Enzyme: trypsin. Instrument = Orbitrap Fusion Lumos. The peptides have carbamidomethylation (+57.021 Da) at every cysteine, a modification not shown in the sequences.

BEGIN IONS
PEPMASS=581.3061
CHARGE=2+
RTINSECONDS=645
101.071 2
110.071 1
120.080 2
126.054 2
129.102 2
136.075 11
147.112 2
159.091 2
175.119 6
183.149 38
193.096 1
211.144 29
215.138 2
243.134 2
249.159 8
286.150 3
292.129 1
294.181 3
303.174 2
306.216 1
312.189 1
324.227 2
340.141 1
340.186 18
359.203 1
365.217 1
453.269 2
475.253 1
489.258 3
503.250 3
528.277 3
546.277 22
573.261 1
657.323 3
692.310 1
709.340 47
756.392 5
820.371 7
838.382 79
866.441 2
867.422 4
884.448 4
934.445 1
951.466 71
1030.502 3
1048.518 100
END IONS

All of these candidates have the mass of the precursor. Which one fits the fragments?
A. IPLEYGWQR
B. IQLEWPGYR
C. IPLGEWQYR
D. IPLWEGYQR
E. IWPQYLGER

(A)

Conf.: secure
Interpreted peaks: 101.071 [immonium Q], 136.075 [immonium Y], 159.091 [immonium W], 175.119 [y1], 183.149 [a2], 211.144 [b2], 215.138 [internal-LE-CO], 243.134 [internal-LE], 286.150 [y2-NH3], 303.174 [y2], 306.216 [b3-H2O], 324.227 [b3], 340.186 [internal-PLE], 453.269 [b4], 489.258 [y3], 503.250 [internal-PLEY], 546.277 [y4], 692.310 [y5-NH3], 709.340 [y5], 820.371 [y6-H2O], 838.382 [y6], 934.445 [y7-NH3], 951.466 [y7], 1030.502 [y8-H2O], 1048.518 [y8]